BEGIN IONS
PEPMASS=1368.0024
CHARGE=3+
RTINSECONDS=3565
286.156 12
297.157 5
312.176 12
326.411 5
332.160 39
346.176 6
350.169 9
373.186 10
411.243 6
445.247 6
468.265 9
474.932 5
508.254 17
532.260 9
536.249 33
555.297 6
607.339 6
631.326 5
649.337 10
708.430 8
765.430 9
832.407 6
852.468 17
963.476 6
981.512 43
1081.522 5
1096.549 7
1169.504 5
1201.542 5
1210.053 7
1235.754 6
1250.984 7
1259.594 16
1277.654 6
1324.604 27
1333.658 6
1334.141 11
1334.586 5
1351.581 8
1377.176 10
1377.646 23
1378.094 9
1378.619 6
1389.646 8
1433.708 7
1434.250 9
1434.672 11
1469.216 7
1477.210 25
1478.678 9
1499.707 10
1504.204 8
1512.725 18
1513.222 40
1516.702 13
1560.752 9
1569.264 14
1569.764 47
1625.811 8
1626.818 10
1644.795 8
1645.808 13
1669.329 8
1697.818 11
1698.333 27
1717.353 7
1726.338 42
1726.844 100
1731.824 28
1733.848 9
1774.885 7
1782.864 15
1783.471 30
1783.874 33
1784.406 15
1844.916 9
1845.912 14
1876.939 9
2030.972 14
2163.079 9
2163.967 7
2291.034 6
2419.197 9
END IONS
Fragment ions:
312.18,y2
411.24,y3
765.43,y7
852.47,y8
981.51,y9
1096.55,y10
1259.59,y11
1516.70,y13
1644.80,y14
1731.82,y15
1844.92,y16
2030.97,y17
1081.52,y18^2+
1333.66,y22^2+
1377.18,y23^2+
1433.71,y24^2+
1477.21,y25^2+
1512.73,y26^2+
1569.26,y27^2+
1625.81,y28^2+
1669.33,y29^2+
1726.34,y31^2+
1876.94,y33^2+
350.17,b3
1697.82,b30^2+
1626.82,y14-H2O
1504.20,y26-NH3^2+
1560.75,y27-NH3^2+
1717.35,y31-H2O^2+
332.16,b3-H2O
1513.22,y26^2+ iso1
1569.76,y27^2+ iso1
1645.81,y14 iso1
1698.33,b30^2+ iso1
1726.84,y31^2+ iso1
1845.91,y16 iso1
Rank 1: YSVW(+15.99)VGGSILASLSTFQQMWISKQEYDESGPSIVHR
Confidence: confident
Modifications: oxidation on W4
Chemical formula: C185H277N47O57S
Calculated monoisotopic mass: 4100.9942 Da
Share of listed intensity explained: 58%
Bonds covered: 24 of 35
Precursor neutral mass: 4100.985 Da
Residues the ladder does not order: Y1-V3, W4-V5, T15-Q18, Q24-E25, P31-I33, H35-R36

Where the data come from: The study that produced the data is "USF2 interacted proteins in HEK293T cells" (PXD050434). The sample material stems from Homo sapiens. Recorded for this sample: strain: HEK293T; material: cells; genotype: overexpression of GFP-USF2; treatment: GFP-Trap pull-down (bait GFP-USF2); extract: GFP-Trap eluate. The enzyme used for digestion was trypsin. Recorded with HCD fragmentation (instrument: Orbitrap Exploris 240).